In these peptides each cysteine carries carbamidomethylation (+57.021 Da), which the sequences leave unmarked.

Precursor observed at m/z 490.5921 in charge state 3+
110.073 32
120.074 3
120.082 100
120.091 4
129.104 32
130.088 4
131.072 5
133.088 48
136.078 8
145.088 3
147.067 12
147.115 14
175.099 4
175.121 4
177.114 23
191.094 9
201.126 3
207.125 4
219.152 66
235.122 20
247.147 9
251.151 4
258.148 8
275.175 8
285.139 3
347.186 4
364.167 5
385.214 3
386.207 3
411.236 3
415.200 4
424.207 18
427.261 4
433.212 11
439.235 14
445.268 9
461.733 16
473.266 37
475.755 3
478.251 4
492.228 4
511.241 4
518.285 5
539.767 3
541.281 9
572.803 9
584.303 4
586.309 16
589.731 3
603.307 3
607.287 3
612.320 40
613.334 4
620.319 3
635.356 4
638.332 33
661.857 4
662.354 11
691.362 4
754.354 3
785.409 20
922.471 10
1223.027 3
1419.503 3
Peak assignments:
- 147.115: y1
- 275.175: y2
- 541.281: y4
- 638.332: y5
- 785.409: y6
- 922.471: y7
- 461.733: y7^2
- 518.285: y8^2
- 612.320: y10^2
- 661.857: y11^2
- 247.147: b2
- 129.104: y1-H2O
- 130.088: y1-NH3
- 258.148: y2-NH3
- 386.207: y3-H2O
- 620.319: y5-H2O
- 603.307: y10-H2O^2
- 219.152: a2
- 207.125: int(PH-CO)
- 235.122: int(PH)
- 251.151: int(LH)
- 285.139: int(HF)
- 364.167: int(PHE)
- 439.235: int(STLH)
- 492.228: int(PHEQ)
- 110.073: immonium H
- 120.082: immonium F
Candidate: FVSTLHFPHEQK
Probability: 0.99
Other possibilities: none
Mods: none
Precursor error: +5.6 ppm
Bonds covered: 9 of 11
Source protein: Torsin-1B (TOR1B, O14657)
Organism: Homo sapiens
Measured neutral mass: 1468.754 Da
Stretches of unproven order: S3-T4, H9-E10

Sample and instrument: Sample organism: Homo sapiens. Fragmentation mode: HCD.